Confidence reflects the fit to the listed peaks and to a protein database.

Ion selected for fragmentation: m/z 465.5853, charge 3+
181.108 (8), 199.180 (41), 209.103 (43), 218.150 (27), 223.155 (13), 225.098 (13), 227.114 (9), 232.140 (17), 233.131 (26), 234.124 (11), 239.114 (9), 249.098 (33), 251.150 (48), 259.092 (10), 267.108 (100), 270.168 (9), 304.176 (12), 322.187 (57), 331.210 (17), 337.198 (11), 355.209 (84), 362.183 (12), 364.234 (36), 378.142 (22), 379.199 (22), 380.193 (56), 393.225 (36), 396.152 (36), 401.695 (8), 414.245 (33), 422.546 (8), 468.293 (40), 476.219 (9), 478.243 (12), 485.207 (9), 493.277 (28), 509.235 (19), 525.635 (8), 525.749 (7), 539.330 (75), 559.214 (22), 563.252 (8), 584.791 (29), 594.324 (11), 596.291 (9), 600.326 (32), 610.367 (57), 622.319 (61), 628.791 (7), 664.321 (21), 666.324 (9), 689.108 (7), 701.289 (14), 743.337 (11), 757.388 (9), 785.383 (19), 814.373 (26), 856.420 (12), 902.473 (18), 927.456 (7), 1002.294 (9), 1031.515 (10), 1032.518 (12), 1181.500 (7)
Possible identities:
- LIHEEYAALHAK, 99%
Modified residues: none; Precursor mass error: -1.0 ppm; Explained intensity: 57%; Bonds covered: 9 of 11; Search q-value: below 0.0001
Labelled peaks:
a2+ 199.180
y2+ 218.150
y5++ 270.168
int(ALH) 322.187
y3-H2O+ 337.198
y3+ 355.209
int(IHE-H2O) 362.183
b3+ 364.234
int(HEE-H2O) 378.142
int(IHE) 380.193
int(AALH) 393.225
int(HEE) 396.152
y4+ 468.293
b4+ 493.277
int(IHEE) 509.235
y5+ 539.330
int(HEEY) 559.214
y10++ 584.791
a5+ 594.324
y6+ 610.367
b5+ 622.319
a6+ 757.388
b6+ 785.383
b7+ 856.420
y8+ 902.473
b8+ 927.456
y9+ 1031.515
y9+ isotope 1032.518

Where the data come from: Source species: Chlorobaculum tepidum TLS. The sample: material: whole cell lysate; time: 40 hours post incubation. The digestion used trypsin. Fragmentation = HCD.